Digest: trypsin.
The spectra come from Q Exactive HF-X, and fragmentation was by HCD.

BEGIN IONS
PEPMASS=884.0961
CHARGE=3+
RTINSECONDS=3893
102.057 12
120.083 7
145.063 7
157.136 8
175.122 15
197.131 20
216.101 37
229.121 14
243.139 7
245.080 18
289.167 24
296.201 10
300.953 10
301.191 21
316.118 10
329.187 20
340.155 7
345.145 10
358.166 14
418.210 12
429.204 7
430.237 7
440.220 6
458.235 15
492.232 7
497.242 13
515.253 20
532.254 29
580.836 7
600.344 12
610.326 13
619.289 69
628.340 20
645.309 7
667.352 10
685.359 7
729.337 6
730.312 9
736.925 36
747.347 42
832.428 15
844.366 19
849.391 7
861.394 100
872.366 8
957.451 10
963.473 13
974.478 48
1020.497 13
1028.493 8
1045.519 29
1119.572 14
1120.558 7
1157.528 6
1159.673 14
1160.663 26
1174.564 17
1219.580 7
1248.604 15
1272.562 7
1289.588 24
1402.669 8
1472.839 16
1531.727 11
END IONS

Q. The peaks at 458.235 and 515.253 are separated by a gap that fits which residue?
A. Subtraction gives 57.018, which matches the residue mass of glycine (G) (57.021).

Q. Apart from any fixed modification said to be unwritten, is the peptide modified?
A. No, none to report.

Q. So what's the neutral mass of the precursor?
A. Subtract 1.00728 from the m/z and multiply the result by 3: 2649.266 Da.

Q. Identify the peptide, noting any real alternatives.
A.
- SGAIEGLGFMGVELDEALNQSNENR - confident

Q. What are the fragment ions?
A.
- 861.394: y7
- 619.289: y5
- 974.478: y8
- 747.347: y6
- 216.101: b3
- 532.254: y4
- 1045.519: y9
- 289.167: y2
- 1289.588: y11
- 301.191: a4
- 628.340: b7
- 329.187: b4
- 515.253: b6
- 844.366: y7-17
- 245.080: int. DE
- 1174.564: y10
- 175.122: y1
- 1248.604: b13
- 832.428: b9
- 458.235: b5
- 358.166: int. ELD
- 229.121: int. VE
- 1119.572: b12
- 497.242: b6-18
- 1020.497: b11
- 963.473: b10
- 610.326: b7-18
- 600.344: a7
- 102.057: immonium E
- 418.210: y3
- 1531.727: y13
- 957.451: y8-17
- 316.118: int. DEA
- 667.352: b8-18
- 1402.669: y12
- 1028.493: y9-17
- 340.155: int. ELD-18
- 1272.562: y11-17
- 685.359: b8
- 120.083: immonium F
- 430.237: a5
- 243.139: int. IE
- 429.204: int. LDEA
- 145.063: b2
- 1157.528: y10-17
- 440.220: b5-18
- 729.337: y6-18

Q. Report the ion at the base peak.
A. Peak m/z 861.394 -> y7: the last 7 residues (NQSNENR), charge 1+.

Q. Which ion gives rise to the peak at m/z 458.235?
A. The annotation at m/z 458.235 is b5, which stands for the first 5 residues (SGAIE), charge 1+.

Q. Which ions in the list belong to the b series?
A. b2, b3, b4, b5, b6, b7, b8, b9, b10, b11, b12 and b13.